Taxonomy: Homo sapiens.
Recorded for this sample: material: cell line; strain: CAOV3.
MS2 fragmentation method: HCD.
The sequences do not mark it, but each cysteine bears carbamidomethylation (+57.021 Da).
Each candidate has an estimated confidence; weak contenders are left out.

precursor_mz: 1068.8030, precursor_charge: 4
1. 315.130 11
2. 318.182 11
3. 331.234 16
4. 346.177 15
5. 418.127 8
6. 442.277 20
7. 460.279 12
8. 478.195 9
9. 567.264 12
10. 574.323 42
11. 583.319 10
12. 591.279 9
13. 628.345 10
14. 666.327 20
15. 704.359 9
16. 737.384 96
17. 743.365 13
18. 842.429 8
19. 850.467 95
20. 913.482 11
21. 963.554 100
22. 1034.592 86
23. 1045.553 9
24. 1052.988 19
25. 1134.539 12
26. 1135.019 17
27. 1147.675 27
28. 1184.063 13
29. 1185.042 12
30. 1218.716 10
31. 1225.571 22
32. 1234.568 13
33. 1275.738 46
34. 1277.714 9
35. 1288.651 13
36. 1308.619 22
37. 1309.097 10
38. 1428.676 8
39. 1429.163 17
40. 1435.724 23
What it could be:
1. (+42.01)-ARLMEDLDRNKDQEVNFQEYVTFLGALALIYNEALK - 0.90
Monoisotopic mass: 4271.1573 Da
Mass error: +6.0 ppm
Bond coverage: 10 of 35
From protein: Protein S100-A6 (S100A6, P06703)
Location: 54-89
Protein's organism: Homo sapiens
Observed mass: 4271.183 Da
Order taken from the database: A1-L24, A34-K36
Matched peaks: 315.130 = NEA internal; 318.182 = FLG internal; 331.234 = y3; 460.279 = y4; 478.195 = YNEA internal; 574.323 = y5; 737.384 = y6; 850.467 = y7; 963.554 = y8; 1034.592 = y9; 1147.675 = y10; 1218.716 = y11; 1275.738 = y12; 1435.724 = y25-18(2+)